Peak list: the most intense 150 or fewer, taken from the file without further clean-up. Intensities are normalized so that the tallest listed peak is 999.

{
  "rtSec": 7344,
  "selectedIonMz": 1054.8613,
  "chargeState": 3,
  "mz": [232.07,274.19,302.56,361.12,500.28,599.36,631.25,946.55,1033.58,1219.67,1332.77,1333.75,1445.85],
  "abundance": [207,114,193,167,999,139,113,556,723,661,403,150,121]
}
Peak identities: y2 (274.19); y4 (500.28); y5 (599.36); y8 (946.55); y9 (1033.58); y11 (1219.67); y12 (1332.77); y13 (1445.85); b2 (232.07); b3 (361.12)
Candidate: AC(cam)EEQGIGLEDASDELLLSVSPHLVPEVR
How sure: probable, 90%
Competing matches: none found
Modified residues: carbamidomethylation on C2 | Intensity explained: 90% | Cleavages seen: 10 of 28 | Precursor neutral mass: 3161.562 Da | Order taken from the database: A1-C2, E4-L16, S19-V20, P22-L24, P26-E27, V28-R29

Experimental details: This one is from Microbacterium sp. Sample conditions: strain: Viu2A. Protease for the digest: trypsin. Run on Q Exactive HF.